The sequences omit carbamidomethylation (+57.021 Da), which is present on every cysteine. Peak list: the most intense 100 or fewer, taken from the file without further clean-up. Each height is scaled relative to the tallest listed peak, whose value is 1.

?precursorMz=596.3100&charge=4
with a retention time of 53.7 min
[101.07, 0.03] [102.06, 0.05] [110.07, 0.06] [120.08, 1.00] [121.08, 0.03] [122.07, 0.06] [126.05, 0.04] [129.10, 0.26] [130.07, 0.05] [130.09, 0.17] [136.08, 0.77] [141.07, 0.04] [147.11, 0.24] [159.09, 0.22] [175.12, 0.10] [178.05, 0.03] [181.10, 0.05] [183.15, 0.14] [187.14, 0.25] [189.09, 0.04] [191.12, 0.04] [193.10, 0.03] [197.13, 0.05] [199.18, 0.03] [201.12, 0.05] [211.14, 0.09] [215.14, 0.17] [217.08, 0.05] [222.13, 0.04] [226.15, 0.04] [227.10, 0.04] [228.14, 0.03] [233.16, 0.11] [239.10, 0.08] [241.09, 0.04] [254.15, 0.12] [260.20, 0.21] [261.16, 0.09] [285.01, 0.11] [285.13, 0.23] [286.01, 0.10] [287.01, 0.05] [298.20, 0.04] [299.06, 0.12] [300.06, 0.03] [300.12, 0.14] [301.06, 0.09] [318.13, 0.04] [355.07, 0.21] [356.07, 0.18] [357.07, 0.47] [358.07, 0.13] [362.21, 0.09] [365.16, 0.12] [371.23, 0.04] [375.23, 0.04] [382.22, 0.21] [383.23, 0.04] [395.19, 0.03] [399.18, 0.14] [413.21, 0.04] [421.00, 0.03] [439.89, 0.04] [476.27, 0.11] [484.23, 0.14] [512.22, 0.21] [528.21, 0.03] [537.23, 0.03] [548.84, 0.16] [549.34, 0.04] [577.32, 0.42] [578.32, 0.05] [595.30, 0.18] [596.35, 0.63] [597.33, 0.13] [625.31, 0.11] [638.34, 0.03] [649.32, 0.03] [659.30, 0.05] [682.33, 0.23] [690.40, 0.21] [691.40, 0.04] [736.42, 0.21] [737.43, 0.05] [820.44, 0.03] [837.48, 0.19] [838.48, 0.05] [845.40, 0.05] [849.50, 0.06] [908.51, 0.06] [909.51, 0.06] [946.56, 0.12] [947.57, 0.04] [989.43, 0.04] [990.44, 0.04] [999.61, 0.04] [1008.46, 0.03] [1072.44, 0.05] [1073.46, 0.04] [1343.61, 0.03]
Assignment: FHNIM[+15.9949]SNETIGTLAFLTSEIK
How sure: high
Calculated monoisotopic mass: 2381.1937 Da
Cleavages seen: 11 of 20
Neutral mass: 2381.211 Da
Order taken from the database: F1-H2, I4-M5, S6-E8, T9-L13, S18-E19
Explained peaks: y(1)+ 147.11 | y(2)+ 260.20 | y(4)+ 476.27 | y(5)+ 577.32 | y(6)+ 690.40 | y(7)+ 837.48 | y(8)+ 908.51 | b(2)+ 285.13 | b(3)+ 399.18 | b(5)+ 659.30 | b(8)+ 989.43 | y(1)-H2O+ 129.10 | y(1)-NH3+ 130.09 | y(3)-H2O+ 371.23 | y(7)-NH3+ 820.44 | b(5)-CH4SO+ 595.30 | b(6)-CH4SO+ 682.33 | b(6)-NH3++ 365.16 | b(9)-H2O+ 1072.44 | b(9)-NH3+ 1073.46 | b(9)-NH3++ 537.23 | b(12)-H2O+ 1343.61 | int(TSE-H2O) 300.12 | int(TSE) 318.13 | int(FLT) 362.21 | immonium E 102.06 | immonium H 110.07 | immonium F 120.08 | immonium F isotope 121.08 | y(5)+ isotope 578.32 | y(6)+ isotope 691.40 | y(8)+ isotope 909.51 | b(8)+ isotope 990.44

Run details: Material from Homo sapiens was analysed. Conditions of this sample: material: ejaculated spermatozoa. Protein cleavage by trypsin. Spectra were acquired by HCD fragmentation.